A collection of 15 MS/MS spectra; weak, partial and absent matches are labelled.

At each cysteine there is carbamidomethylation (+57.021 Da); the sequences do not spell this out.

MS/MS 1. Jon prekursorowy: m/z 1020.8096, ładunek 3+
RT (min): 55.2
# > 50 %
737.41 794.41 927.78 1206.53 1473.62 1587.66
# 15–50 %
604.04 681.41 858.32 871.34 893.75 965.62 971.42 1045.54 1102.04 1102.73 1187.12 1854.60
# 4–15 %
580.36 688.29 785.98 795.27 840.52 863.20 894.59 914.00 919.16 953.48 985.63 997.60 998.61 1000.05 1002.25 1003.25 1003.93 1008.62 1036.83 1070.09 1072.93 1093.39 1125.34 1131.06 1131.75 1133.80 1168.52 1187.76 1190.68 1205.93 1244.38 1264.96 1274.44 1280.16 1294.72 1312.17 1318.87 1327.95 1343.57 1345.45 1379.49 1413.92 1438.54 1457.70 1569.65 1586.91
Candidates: no confident match

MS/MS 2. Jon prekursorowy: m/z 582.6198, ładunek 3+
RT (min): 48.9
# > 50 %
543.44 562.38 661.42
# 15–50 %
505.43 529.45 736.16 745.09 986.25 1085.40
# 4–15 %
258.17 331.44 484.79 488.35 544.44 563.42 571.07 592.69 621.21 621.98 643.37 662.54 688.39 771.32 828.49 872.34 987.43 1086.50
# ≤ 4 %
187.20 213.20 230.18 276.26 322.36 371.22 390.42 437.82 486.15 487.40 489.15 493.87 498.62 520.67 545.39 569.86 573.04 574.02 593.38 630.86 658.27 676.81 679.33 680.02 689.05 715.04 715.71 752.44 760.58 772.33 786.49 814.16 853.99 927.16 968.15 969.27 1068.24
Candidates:
#1 AWIDN(+0.98)GITNVVGDNTR, high, 95%
Cleavages seen: 11 of 15
Assigned peaks: b2 = 258.17, y6(2+) = 331.44, b3 = 371.22, y8(2+) = 437.82, b9-H2O(2+) = 484.79, b4 = 486.15, b9(2+) = 493.87, y4 = 505.43, b10(2+) = 543.44, y5 = 562.38, y5 13C = 563.42, b11(2+) = 592.69, b12(2+) = 621.21, y12(2+) = 630.86, y6-H2O = 643.37, b6 = 658.27, y6 = 661.42, y6 13C = 662.54, y13(2+) = 688.39, b14(2+) or y14-H2O(2+) = 736.16, y14(2+) = 745.09, y7 = 760.58, b7 = 771.32, b7 13C = 772.33, b15(2+) = 786.49, b8 = 872.34, b9 = 986.25, b9 13C = 987.43, b10 = 1085.40, b10 13C = 1086.50

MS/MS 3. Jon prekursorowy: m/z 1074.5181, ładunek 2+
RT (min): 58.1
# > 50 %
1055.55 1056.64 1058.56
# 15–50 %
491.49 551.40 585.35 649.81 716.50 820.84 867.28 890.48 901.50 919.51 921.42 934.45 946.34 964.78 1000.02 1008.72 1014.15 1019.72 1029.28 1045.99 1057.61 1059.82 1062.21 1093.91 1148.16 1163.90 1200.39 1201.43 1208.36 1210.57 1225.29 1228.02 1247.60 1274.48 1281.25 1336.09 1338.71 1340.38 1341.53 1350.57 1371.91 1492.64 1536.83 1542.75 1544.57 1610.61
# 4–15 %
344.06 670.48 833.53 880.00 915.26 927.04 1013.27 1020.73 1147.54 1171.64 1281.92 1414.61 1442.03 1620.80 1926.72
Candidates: unknown

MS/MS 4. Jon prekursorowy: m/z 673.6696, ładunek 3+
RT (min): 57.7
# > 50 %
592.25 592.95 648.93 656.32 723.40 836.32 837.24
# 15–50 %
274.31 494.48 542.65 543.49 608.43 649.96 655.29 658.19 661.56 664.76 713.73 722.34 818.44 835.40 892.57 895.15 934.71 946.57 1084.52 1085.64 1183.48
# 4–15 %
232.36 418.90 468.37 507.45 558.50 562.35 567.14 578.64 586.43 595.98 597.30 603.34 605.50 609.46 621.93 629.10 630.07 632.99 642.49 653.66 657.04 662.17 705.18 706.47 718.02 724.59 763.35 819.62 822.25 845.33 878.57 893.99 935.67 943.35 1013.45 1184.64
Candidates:
#1 FAGGPGVVEGAAAVIN(+0.98)NFDGR, very low, 30%
#2 FAGGPGVVEGAAAVINN(+0.98)FDGR, very low, 5%
Assigned peaks (top candidate): y2 = 232.36, y7(2+) = 418.90, y8(2+) = 468.37, b12(2+) = 507.45, b13(2+) = 542.65, b7 = 586.43, b14(2+) = 592.25, y12(2+) = 603.34, y5 = 608.43, y5 13C = 609.46, b15(2+) = 648.93, b16(2+) = 706.47, y6 = 723.40, y6 13C = 724.59, b17(2+) = 763.35, y7-H2O = 818.44, y7-H2O 13C = 819.62, y7 = 836.32, b12 = 1013.45, b13 = 1084.52, b13 13C = 1085.64, b14 = 1183.48, b14 13C = 1184.64

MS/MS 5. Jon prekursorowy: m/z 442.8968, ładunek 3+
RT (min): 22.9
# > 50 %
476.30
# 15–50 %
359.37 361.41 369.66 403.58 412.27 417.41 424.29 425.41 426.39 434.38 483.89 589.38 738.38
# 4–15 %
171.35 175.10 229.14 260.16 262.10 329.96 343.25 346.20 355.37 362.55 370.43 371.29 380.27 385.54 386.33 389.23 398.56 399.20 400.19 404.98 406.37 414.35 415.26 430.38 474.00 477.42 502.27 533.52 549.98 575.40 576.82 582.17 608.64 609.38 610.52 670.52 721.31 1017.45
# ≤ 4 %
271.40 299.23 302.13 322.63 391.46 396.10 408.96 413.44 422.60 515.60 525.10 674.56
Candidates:
#1 GLRN(-17.03)GEQLDVSR, low, 50%
#2 GLRNGEQ(-17.03)LDVSR, very low, 15%
Assigned peaks (top candidate): y1 = 175.10, y2 = 262.10, a3 = 299.23, y3-H2O = 343.25, y6(2+) = 359.37, y3 = 361.41, y3 13C = 362.55, b7(2+) = 369.66, y10(3+) = 386.33, b8-H2O(2+) = 417.41, b4 = 424.29, b8(2+) = 426.39, y4 = 476.30, y4 13C = 477.42, b9(2+) = 483.89, b11(2+) = 576.82, y5 = 589.38, b6 = 610.52, b7 = 738.38

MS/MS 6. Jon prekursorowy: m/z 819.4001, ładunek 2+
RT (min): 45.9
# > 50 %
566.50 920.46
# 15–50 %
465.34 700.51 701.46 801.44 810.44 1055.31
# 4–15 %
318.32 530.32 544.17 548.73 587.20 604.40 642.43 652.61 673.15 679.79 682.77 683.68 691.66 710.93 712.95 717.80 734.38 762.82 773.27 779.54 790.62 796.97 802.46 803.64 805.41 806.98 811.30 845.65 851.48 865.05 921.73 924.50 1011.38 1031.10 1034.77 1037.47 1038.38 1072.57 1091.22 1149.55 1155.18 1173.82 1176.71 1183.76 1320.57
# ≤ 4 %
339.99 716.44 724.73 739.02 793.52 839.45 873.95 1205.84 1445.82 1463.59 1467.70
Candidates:
#1 GFIDNGNPGSITFE(+14.02)R, high, 85%
Cleavages seen: 6 of 14
Assigned peaks: y3 = 465.34, b5-NH3 = 530.32, y4 = 566.50, b6-NH3 = 587.20, b6 = 604.40, b7-H2O = 700.51, b7-NH3 = 701.46, y7-H2O = 805.41, parent-H2O(2+) = 810.44, y8 = 920.46, y9 = 1034.77, b11 = 1072.57, y11 = 1205.84, y12 or b13 = 1320.57, b14-H2O = 1445.82, b14 = 1463.59

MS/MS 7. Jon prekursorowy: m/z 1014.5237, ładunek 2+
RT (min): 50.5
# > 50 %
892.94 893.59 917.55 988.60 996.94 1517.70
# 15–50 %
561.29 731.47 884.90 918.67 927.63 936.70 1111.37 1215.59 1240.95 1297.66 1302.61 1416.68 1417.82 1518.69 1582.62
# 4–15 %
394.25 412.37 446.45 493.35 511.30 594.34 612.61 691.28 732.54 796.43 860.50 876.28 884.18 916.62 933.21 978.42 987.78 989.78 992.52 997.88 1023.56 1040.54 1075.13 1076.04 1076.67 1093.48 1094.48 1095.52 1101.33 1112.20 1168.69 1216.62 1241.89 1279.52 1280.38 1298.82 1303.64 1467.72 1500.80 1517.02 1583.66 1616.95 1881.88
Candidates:
#1 VGSPAVTNSNIAGQ(+0.98)GLDWLK, very high, 99%
Cleavages seen: 14 of 19
Assigned peaks: b5-H2O = 394.25, b5 = 412.37, y3 = 446.45, b6-H2O = 493.35, b6 = 511.30, y4 = 561.29, b7-H2O = 594.34, y6 = 731.47, y6 13C = 732.54, b9-NH3 = 796.43, y7 = 860.50, y17-H2O(2+) = 884.18, y17(2+) = 892.94, y8 = 917.55, y8 13C = 918.67, b10 or y18-H2O(2+) = 927.63, y18(2+) = 936.70, y9 = 988.60, y9 13C = 989.78, b11-NH3 = 1023.56, b11 = 1040.54, b12-H2O = 1093.48, b12-NH3 = 1094.48, b12-NH3 13C = 1095.52, b12 = 1111.37, b12 13C = 1112.20, b13 = 1168.69, y11 = 1215.59, y11 13C = 1216.62, b14-H2O = 1279.52, b14 = 1297.66, b14 13C = 1298.82, y12 = 1302.61, y12 13C = 1303.64, y13 = 1416.68, y13 13C = 1417.82, b16 = 1467.72, y14-NH3 = 1500.80, y14 = 1517.70, y14 13C = 1518.69, b17 = 1582.62, b17 13C = 1583.66, y15 = 1616.95, b19 = 1881.88

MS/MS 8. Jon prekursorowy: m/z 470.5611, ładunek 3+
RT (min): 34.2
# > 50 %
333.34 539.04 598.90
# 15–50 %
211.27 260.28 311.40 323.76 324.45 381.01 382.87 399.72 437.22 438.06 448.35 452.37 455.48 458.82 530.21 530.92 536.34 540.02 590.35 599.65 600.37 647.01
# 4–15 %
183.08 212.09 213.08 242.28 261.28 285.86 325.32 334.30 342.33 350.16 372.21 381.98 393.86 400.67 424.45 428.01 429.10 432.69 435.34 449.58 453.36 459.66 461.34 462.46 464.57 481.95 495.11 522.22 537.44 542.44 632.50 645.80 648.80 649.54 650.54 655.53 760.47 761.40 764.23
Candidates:
#1 VIHADLDTN(-17.03)DWK, moderate, 70%
Assigned peaks: b4(2+) = 211.27, b2 = 213.08, y2 = 333.34, b3 = 350.16, y6(2+) = 381.01, b7(2+) = 382.87, b8-H2O(2+) = 424.45, y3 = 448.35, b9(2+) = 481.95, b5 = 536.34, b5 13C = 537.44, y10(2+) = 599.65, b11(2+) = 632.50, b6 = 649.54, y6 = 761.40

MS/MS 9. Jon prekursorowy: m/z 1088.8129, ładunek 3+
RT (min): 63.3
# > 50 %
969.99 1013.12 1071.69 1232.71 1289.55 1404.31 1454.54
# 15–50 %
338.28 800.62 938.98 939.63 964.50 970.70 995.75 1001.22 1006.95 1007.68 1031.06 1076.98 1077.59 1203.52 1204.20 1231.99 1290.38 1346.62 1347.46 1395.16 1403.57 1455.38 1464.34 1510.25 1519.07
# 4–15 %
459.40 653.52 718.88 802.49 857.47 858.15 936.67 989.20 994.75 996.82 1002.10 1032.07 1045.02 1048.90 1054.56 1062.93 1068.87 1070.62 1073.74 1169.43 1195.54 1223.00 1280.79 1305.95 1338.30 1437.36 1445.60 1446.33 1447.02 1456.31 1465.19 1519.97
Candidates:
#1 DIETNNN(+0.98)GPFTALYNYMNSGHVQTEDYR, high, 90%
Cleavages seen: 15 of 27
Assigned peaks: y2 = 338.28, b4 = 459.40, y11(2+) = 653.52, y12(2+) = 718.88, y13(2+) = 800.62, b7 = 802.49, y14(2+) = 857.47, y15(2+) = 938.98, y25(3+) = 969.99, y16(2+) = 995.75, y26(3+) = 1013.12, y17(2+) = 1031.06, y20(2+) = 1203.52, y21-H2O(2+) = 1223.00, y21(2+) = 1231.99, y22-H2O(2+) = 1280.79, y22(2+) = 1289.55, y23(2+) = 1346.62, y24(2+) = 1403.57, y25-NH3(2+) or y25-H2O(2+) = 1445.60, y25(2+) = 1454.54, b26(2+) = 1464.34, y26(2+) = 1519.07

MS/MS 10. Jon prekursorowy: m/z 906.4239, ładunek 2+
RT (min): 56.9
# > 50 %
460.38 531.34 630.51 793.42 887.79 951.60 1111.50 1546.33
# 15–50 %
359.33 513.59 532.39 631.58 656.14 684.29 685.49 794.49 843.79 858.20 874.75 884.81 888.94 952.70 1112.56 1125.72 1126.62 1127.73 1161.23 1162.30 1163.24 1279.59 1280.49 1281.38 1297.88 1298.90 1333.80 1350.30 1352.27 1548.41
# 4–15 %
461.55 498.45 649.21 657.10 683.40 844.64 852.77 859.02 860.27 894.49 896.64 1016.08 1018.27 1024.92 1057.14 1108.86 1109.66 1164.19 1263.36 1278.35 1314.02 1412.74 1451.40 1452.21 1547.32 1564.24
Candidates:
#1 LN(+0.98)GNDWCGTYVATIAR, moderate, 80%
#2 LNGN(+0.98)DWCGTYVATIAR, very low, 10%
Assigned peaks (top candidate): y3 = 359.33, y4 = 460.38, y4 13C = 461.55, b5-NH3 = 498.45, y5 = 531.34, y5 13C = 532.39, y6 = 630.51, y6 13C = 631.58, b6-H2O = 683.40, b6-NH3 = 684.29, y7 = 793.42, y7 13C = 794.49, y8 = 894.49, y9 = 951.60, y9 13C = 952.70, y10 = 1111.50, y10 13C = 1112.56, y11 = 1297.88, y11 13C = 1298.90, y12 = 1412.74

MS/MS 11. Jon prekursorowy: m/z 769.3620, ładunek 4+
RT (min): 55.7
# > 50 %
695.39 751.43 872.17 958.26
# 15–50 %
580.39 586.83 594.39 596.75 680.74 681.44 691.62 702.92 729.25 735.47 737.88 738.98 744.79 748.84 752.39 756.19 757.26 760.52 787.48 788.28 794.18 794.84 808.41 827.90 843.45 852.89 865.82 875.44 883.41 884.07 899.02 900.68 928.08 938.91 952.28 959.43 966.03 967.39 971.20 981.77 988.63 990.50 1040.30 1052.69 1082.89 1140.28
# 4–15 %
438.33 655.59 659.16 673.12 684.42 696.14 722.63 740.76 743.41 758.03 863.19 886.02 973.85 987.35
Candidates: unassigned

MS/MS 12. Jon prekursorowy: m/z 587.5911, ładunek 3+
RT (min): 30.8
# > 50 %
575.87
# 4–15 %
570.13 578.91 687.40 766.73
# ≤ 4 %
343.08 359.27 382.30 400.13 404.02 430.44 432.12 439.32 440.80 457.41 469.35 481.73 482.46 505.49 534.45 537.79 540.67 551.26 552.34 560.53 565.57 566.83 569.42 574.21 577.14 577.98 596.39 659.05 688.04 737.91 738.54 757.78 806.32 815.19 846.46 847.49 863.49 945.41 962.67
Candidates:
#1 (+27.99)-NSGTGCGHVGPINCFR, high, 85%
Cleavages seen: 7 of 15
Assigned peaks: b8(2+) = 400.13, y10(2+) = 578.91, y11(2+) = 659.05, y12(2+) = 687.40, y13(2+) = 737.91, y6 = 806.32, y7 = 863.49, y8-NH3 = 945.41

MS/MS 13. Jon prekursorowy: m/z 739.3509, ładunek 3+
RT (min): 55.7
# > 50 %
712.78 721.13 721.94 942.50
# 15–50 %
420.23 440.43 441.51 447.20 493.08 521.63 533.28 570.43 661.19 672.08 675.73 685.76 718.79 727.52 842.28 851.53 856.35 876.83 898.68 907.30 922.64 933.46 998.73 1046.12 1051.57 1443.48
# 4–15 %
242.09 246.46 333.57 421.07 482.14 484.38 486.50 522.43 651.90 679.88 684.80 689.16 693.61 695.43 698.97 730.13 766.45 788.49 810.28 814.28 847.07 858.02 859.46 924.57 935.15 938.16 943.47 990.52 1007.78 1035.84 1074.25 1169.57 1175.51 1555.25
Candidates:
#1 TTFGYEEW(+31.99)EGPLIQISGEK, high, 90%
Cleavages seen: 9 of 18
Assigned peaks: y4 = 420.23, y9(2+) = 493.08, y10(2+) = 521.63, y5 = 533.28, y6 = 661.19, b12-H2O(2+) = 712.78, b12(2+) = 721.94, b7-H2O = 810.28, b14(2+) = 842.28, b15(2+) = 898.68, b16(2+) = 942.50, y17(2+) = 1007.78, b18(2+) = 1035.84, b9 = 1175.51

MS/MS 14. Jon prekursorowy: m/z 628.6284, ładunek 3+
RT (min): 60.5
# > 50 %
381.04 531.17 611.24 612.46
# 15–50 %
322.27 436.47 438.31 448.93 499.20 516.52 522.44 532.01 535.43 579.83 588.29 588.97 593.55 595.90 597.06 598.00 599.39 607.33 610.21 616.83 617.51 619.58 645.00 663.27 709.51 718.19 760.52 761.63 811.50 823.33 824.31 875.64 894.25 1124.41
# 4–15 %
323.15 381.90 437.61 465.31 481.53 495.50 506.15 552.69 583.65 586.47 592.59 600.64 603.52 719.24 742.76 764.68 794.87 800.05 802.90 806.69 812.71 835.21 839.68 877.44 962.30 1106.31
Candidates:
#1 FDWFLNADN(+0.98)PQVNFR, high, 90%
Cleavages seen: 11 of 14
Assigned peaks: y2 = 322.27, y6(2+) = 381.04, y3 = 436.47, y3 13C = 437.61, y7(2+) = 438.31, y9(2+) = 531.17, y4 = 535.43, y10(2+) = 588.29, b10(2+) = 611.24, y11(2+) = 645.00, y5 = 663.27, b5 = 709.51, y6 = 760.52, y13(2+) = 811.50, b6 = 823.33, y7 = 875.64, b7 = 894.25, b9 = 1124.41

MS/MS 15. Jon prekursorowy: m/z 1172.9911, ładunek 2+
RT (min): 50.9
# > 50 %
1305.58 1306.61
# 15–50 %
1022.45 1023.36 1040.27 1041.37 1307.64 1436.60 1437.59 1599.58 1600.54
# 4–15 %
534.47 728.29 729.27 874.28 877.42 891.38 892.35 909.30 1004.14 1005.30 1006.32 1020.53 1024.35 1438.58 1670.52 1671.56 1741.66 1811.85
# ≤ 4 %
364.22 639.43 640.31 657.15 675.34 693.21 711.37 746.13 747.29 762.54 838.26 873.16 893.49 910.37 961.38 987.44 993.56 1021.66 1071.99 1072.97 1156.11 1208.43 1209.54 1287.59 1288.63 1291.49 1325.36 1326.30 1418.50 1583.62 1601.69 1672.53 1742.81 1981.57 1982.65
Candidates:
#1 SDGTNEAAYMPGME(+14.02)DLDGIGCK, moderate, 80%
#2 SDGTNEAAYMPGMED(+14.02)LDGIGCK, very low, 10%
Assigned peaks (top candidate): y3 = 364.22, y5 = 534.47, b7-H2O = 657.15, b7 = 675.34, b8-H2O = 728.29, b8-NH3 = 729.27, b8 = 746.13, b8 13C = 747.29, y7 = 762.54, y8 = 877.42, b9-H2O = 891.38, b9 = 909.30, b9 13C = 910.37, y9 = 1020.53, y9 13C = 1021.66, b10-H2O = 1022.45, b10 = 1040.27, b10 13C = 1041.37, y11 = 1208.43, y11 13C = 1209.54, y12-H2O = 1287.59, y12 = 1305.58, y12 13C = 1306.61, b13 = 1325.36, b13 13C = 1326.30, y13-H2O = 1418.50, y13 = 1436.60, y13 13C = 1437.59, b15 = 1583.62, y14 = 1599.58, y14 13C = 1600.54, y15 = 1670.52, y15 13C = 1671.56, y16 = 1741.66, y16 13C = 1742.81, b17 = 1811.85, b19 = 1981.57, b19 13C = 1982.65

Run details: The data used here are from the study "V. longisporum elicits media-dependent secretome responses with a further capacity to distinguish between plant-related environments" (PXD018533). Sample species: Verticillium longisporum. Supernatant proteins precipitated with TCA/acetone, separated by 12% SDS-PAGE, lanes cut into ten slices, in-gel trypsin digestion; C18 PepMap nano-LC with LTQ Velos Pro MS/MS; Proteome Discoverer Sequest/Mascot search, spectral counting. Conditions of this sample: strain: Vl43; material: culture supernatant (exoproteome); medium: simulated xylem medium; time: 4 days in test medium after 4 days pre-culture. Proteins were cut into peptides with trypsin. Mass spectrometer: LTQ Orbitrap Velos. Fragmentation method: CID. The fragment scans are low resolution (about ±0.5 m/z).